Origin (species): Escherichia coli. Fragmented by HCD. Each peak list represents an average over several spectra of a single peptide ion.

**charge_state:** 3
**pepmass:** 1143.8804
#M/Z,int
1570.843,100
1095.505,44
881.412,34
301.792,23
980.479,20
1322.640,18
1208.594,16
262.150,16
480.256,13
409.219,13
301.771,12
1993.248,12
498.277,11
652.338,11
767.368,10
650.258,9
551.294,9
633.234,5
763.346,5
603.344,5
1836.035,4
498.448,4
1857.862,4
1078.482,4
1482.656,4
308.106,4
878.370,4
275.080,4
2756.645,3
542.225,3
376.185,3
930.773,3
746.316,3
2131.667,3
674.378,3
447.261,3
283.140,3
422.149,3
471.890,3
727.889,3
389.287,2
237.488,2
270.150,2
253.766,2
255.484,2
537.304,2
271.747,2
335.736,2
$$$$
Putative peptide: ETIDEVLWDTLSARLDFCNLDVNDTAAFSR
How sure: very likely, 90%
PTMs: none | Molecular formula: C149H229N39O52S | Matched intensity: 45% | Stretches of unproven order: E1-C18, S29-R30
Peak assignments: 262.150 [y2], 376.185 [LDF internal], 409.219 [y3], 480.256 [y4], 551.294 [y5], 652.338 [y6], 767.368 [y7], 881.412 [y8], 980.479 [y9], 1078.482 [y10-NH3], 1095.505 [y10], 1208.594 [y11], 1322.640 [y12]